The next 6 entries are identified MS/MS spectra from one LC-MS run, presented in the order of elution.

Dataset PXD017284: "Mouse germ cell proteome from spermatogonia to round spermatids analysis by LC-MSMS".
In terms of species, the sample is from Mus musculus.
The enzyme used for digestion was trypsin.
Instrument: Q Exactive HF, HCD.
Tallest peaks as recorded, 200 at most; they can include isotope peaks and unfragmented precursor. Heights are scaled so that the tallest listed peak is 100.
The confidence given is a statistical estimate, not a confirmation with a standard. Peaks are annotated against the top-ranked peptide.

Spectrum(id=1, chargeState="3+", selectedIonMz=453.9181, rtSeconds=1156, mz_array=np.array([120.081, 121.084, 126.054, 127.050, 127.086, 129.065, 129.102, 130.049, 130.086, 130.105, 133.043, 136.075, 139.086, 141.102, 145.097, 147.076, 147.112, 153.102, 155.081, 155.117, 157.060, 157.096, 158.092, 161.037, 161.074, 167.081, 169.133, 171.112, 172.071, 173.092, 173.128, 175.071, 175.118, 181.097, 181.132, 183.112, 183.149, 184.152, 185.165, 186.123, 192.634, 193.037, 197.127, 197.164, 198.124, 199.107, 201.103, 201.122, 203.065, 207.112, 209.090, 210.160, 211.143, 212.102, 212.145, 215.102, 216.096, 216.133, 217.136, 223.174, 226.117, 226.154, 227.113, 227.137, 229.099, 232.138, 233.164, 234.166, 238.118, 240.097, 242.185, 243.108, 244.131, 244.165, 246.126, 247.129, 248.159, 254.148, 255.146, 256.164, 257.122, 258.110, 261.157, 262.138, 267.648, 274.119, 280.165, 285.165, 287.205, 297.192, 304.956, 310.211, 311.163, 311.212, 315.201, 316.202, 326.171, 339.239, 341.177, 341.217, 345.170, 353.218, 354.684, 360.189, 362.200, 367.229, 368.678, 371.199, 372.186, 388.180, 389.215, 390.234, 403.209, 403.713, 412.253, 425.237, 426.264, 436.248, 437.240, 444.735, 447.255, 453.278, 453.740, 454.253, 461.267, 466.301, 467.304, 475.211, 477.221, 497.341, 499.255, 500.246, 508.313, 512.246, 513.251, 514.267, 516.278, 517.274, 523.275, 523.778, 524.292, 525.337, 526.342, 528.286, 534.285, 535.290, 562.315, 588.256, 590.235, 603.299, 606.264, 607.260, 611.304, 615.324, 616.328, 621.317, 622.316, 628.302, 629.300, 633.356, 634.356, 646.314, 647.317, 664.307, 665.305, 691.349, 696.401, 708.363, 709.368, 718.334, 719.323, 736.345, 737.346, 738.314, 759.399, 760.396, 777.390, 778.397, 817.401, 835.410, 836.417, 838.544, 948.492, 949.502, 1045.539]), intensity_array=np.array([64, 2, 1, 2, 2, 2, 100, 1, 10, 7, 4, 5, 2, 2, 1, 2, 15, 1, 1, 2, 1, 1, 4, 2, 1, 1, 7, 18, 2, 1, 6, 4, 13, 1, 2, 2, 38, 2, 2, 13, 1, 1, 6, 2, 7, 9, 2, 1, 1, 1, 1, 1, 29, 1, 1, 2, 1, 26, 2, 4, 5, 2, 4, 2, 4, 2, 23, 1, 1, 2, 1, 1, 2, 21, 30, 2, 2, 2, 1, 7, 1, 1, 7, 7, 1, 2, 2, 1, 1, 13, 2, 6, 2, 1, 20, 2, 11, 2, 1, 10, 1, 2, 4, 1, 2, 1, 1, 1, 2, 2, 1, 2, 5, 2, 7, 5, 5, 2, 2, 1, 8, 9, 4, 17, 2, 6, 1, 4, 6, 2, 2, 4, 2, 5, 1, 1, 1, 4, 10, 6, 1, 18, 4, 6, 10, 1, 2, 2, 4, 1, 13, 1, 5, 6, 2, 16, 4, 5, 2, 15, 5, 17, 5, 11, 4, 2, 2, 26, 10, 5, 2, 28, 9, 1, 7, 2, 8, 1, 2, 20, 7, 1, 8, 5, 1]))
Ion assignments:
147.112  y1+
262.138  y2+
390.234  y3+
447.255  y4+
534.285  y5+
267.648  y5++
621.317  y6+
311.163  y6++
736.345  y7+
368.678  y7++
835.410  y8+
948.492  y9+
1045.539  y10+
523.275  y10++
216.133  b2+
315.201  b3+
412.253  b4+
525.337  b5+
129.102  y1-H2O+
130.086  y1-NH3+
244.131  y2-H2O+
516.278  y5-H2O+
718.334  y7-H2O+
719.323  y7-NH3+
817.401  y8-H2O+
514.267  y10-H2O++
198.124  b2-H2O+
199.107  b2-NH3+
297.192  b3-H2O+
508.313  b5-NH3+
287.205  a3+
497.341  a5+
310.211  internal VPL
360.189  internal SSGK
388.180  internal SGKD
425.237  internal PLVD
130.105  y1-H2O+ isotope
217.136  b2+ isotope
311.212  internal VPL isotope
316.202  b3+ isotope
523.778  y10++ isotope
526.342  b5+ isotope
535.290  y5+ isotope
622.316  y6+ isotope
737.346  y7+ isotope
836.417  y8+ isotope
949.502  y9+ isotope
Hits:
1. SKVPLVDSSGKDK (confidence 0.99)
Molecular formula: C58H102N16O21 | Taxon: Mus musculus

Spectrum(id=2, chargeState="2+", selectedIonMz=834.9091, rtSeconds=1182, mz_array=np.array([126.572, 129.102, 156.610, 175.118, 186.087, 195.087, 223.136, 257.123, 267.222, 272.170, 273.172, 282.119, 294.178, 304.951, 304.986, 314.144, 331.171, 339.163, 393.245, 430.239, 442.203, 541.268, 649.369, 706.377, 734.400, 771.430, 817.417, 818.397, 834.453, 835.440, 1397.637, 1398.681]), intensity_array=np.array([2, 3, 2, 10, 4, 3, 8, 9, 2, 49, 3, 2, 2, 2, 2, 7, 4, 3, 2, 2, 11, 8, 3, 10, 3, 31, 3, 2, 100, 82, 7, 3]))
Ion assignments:
175.118  y1+
272.170  y2+
734.400  y6+
195.087  b2+
282.119  b3+
1397.637  b14+
273.172  y2+ isotope
Hits:
1. GHSLGTASSHPHIDPR (confidence 0.90)
Molecular formula: C70H109N25O23 | Taxon: Mus musculus

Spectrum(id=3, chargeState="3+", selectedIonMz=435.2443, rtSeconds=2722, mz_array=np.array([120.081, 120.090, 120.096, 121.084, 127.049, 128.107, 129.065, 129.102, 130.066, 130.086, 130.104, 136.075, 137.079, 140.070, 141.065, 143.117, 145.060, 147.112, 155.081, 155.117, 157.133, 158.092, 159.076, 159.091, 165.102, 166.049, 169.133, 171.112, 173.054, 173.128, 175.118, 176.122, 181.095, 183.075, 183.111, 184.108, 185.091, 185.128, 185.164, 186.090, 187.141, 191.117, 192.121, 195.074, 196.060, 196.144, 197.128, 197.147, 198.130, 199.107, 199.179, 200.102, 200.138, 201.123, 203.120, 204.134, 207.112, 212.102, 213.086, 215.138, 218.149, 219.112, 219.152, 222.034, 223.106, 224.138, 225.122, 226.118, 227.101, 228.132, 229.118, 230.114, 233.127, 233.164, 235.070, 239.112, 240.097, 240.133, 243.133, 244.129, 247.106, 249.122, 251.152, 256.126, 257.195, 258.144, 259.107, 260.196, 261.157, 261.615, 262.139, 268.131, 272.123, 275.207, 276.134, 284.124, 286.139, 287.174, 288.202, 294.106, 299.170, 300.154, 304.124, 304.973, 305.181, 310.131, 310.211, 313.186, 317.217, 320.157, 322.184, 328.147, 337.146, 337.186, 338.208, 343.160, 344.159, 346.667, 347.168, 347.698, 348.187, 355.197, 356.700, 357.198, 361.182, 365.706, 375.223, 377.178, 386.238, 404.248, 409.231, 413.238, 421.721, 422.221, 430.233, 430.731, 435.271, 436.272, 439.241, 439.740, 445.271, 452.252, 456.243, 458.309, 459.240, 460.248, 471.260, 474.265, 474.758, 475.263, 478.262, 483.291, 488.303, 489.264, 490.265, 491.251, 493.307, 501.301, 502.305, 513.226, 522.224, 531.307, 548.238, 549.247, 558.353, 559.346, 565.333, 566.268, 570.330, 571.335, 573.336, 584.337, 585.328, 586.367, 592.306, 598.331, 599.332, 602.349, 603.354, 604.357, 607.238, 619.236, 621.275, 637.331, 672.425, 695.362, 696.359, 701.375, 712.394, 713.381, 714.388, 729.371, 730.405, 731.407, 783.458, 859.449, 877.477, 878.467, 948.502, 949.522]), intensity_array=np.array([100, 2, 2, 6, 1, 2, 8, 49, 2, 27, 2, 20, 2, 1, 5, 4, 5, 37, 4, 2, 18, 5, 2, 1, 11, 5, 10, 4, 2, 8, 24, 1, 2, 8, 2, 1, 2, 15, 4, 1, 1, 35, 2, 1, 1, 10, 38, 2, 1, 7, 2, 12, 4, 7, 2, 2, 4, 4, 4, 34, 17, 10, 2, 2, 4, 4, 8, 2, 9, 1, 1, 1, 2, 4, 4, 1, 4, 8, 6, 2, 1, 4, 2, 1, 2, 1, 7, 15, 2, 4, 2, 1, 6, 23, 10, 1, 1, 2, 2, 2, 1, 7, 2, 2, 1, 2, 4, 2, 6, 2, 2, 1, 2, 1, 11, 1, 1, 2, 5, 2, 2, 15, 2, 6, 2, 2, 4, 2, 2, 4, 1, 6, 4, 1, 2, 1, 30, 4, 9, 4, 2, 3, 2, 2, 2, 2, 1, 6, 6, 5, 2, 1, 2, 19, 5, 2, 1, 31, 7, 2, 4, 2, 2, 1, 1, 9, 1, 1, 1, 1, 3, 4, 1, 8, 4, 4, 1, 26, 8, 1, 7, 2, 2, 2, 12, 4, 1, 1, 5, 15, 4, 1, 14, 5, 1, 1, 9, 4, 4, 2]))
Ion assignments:
147.112  y1+
275.207  y2+
404.248  y3+
501.301  y4+
251.152  y4++
602.349  y5+
730.405  y6+
365.706  y6++
877.477  y7+
439.241  y7++
948.502  y8+
474.758  y8++
243.133  b2+
129.102  y1-H2O+
130.086  y1-NH3+
257.195  y2-H2O+
386.238  y3-H2O+
483.291  y4-H2O+
584.337  y5-H2O+
712.394  y6-H2O+
713.381  y6-NH3+
356.700  y6-H2O++
430.233  y7-H2O++
225.122  b2-H2O+
338.208  b3-H2O+
215.138  a2+
328.147  internal TPE
337.186  internal PEK-H2O
347.168  internal AFQ
355.197  internal PEK
377.178  internal FQT
456.243  internal TPEK
120.081  imm(F)
121.084  imm(F) isotope
130.104  y1-H2O+ isotope
430.731  y7-H2O++ isotope
439.740  y7++ isotope
475.263  y8++ isotope
502.305  y4+ isotope
603.354  y5+ isotope
604.357  y5+ 2nd isotope
714.388  y6-NH3+ isotope
731.407  y6+ isotope
Hits:
1. ELLAFQTPEKK (confidence 0.99)
Molecular formula: C60H98N14O18 | Taxon: Mus musculus

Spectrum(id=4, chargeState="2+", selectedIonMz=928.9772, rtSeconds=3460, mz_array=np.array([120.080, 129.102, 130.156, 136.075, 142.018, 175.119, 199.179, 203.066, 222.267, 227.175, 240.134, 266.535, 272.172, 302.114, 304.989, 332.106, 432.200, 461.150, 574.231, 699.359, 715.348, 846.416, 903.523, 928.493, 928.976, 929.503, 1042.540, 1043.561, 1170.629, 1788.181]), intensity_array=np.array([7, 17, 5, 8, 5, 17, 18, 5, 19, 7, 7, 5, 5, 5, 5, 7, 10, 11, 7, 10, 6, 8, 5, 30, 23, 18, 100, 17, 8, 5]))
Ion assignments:
175.119  y1+
432.200  y3+
699.359  y6+
846.416  y7+
1042.540  y9+
1170.629  y10+
227.175  b2+
199.179  a2+
928.976  precursor++
203.066  internal SD
332.106  internal SDE
461.150  internal SDEE
120.080  imm(F)
Hits:
1. ILSDEEKPVFGPLPC[Carbamidomethyl]R (confidence 0.90)
Molecular formula: C83H133N21O25S | Taxon: Mus musculus

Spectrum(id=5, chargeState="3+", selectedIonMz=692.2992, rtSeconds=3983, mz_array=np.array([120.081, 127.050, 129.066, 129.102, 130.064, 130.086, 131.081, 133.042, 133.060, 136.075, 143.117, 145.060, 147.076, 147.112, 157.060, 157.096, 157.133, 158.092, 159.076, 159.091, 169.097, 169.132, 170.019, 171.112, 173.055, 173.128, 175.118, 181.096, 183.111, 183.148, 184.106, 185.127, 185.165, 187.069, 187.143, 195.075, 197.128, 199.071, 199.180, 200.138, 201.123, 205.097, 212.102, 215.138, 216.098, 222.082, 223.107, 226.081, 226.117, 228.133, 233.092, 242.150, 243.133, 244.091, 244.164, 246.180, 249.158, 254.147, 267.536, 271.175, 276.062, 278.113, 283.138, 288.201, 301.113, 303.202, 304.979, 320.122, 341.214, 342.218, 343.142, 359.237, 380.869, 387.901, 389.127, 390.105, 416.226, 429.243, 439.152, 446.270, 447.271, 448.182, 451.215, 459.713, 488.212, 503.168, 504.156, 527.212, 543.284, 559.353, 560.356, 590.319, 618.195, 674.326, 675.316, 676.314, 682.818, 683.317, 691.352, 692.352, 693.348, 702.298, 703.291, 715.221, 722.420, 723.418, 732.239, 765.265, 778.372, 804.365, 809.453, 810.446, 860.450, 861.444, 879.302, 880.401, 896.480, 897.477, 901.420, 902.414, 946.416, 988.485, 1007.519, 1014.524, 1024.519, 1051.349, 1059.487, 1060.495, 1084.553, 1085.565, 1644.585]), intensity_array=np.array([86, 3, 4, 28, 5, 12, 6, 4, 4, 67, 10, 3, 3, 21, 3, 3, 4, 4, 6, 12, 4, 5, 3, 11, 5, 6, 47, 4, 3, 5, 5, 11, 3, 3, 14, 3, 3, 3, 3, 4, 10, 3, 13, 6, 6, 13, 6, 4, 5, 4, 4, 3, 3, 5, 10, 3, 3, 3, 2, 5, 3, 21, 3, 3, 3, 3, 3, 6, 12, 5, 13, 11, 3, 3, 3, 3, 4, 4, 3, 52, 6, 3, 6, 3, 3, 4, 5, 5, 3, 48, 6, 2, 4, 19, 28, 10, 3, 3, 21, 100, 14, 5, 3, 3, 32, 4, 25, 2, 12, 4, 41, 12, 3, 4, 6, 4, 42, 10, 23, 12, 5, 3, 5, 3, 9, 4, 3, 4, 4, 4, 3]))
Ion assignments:
175.118  y1+
288.201  y2+
359.237  y3+
446.270  y4+
559.353  y5+
722.420  y6+
809.453  y7+
896.480  y8+
212.102  b2+
343.142  b3+
503.168  b4+
618.195  b5+
732.239  b6+
879.302  b7+
1051.349  b9+
158.092  y1-NH3+
271.175  y2-NH3+
429.243  y4-NH3+
1007.519  y9-NH3+
195.075  b2-NH3+
715.221  b6-NH3+
184.106  a2+
131.081  internal SA-CO
145.060  internal GD-CO
157.133  internal AI-CO
159.076  internal SA
173.055  internal GD
173.128  internal IS-CO
183.111  internal IS-H2O
185.127  internal AI
201.123  internal IS
205.097  internal FG
216.098  internal QS
244.091  internal DQ
276.062  internal C[Carbamidomethyl]D
301.113  internal GDQ
320.122  internal FGD
389.127  internal PMC[Carbamidomethyl]
390.105  internal C[Carbamidomethyl]DN
448.182  internal FGDQ
451.215  internal SSYI
504.156  internal PMC[Carbamidomethyl]D
765.265  internal PMC[Carbamidomethyl]DNF
120.081  imm(F)
133.042  imm(C(cam))
136.075  imm(Y)
447.271  y4+ isotope
560.356  y5+ isotope
723.418  y6+ isotope
897.477  y8+ isotope
Hits:
1. NPMC[Carbamidomethyl]DNFGDQSSYISAIR (confidence 0.99)
Molecular formula: C86H131N25O31S2 | Taxon: Mus musculus

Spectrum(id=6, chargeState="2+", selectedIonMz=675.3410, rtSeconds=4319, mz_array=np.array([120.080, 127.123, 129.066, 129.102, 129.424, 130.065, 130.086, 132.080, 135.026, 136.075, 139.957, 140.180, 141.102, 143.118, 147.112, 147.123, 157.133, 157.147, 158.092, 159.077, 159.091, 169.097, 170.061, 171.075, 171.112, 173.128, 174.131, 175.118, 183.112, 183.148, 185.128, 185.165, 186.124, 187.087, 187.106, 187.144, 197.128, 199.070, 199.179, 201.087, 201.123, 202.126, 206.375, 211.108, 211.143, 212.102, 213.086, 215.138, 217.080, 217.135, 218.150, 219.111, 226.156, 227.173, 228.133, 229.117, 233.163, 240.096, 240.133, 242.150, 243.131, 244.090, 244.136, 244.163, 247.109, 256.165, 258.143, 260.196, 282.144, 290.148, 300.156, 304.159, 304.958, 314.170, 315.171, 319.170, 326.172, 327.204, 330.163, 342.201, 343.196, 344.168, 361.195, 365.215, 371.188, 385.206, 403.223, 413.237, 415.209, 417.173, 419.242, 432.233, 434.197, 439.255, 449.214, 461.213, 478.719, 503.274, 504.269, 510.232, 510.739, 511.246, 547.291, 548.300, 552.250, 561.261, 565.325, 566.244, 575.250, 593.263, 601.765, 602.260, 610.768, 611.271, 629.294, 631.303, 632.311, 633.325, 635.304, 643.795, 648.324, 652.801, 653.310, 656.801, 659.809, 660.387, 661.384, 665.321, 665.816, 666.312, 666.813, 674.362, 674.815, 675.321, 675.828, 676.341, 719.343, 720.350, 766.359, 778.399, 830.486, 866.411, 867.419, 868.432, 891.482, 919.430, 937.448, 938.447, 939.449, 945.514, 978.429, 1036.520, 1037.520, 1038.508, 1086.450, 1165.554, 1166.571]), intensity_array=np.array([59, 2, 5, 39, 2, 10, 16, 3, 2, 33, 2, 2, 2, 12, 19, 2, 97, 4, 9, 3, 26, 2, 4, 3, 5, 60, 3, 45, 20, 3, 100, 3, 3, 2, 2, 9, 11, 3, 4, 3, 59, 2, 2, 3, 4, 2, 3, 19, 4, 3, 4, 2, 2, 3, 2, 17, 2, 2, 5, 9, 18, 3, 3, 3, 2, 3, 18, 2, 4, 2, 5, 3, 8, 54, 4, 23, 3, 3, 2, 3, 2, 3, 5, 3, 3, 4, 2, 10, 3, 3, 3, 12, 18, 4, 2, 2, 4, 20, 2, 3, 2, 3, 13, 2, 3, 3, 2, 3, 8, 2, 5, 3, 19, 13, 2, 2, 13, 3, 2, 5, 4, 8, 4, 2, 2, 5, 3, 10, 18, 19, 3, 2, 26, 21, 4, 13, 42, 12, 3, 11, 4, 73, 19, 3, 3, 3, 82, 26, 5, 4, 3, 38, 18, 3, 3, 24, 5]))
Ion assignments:
175.118  y1+
361.195  y2+
432.233  y3+
503.274  y4+
632.311  y5+
719.343  y6+
866.411  y7+
937.448  y8+
1036.520  y9+
1165.554  y10+
185.128  b2+
314.170  b3+
413.237  b4+
158.092  y1-NH3+
344.168  y2-NH3+
415.209  y3-NH3+
919.430  y8-H2O+
157.133  a2+
143.118  internal VA-CO
171.112  internal VA
199.070  internal SE-H2O
201.087  internal EA
201.123  internal EV-CO
211.108  internal EV-H2O
215.138  internal LE-CO
217.080  internal SE
219.111  internal AF
229.117  internal EV
243.131  internal LE
282.144  internal EVA-H2O
300.156  internal EVA
342.201  internal LEV
120.080  imm(F)
159.091  imm(W)
202.126  internal EV-CO isotope
244.136  internal LE isotope
315.171  b3+ isotope
720.350  y6+ isotope
867.419  y7+ isotope
938.447  y8+ isotope
939.449  y8+ 2nd isotope
1037.520  y9+ isotope
Hits:
1. ALEVAFSEAAWR (confidence 0.99)
Molecular formula: C62H92N16O18 | Taxon: Mus musculus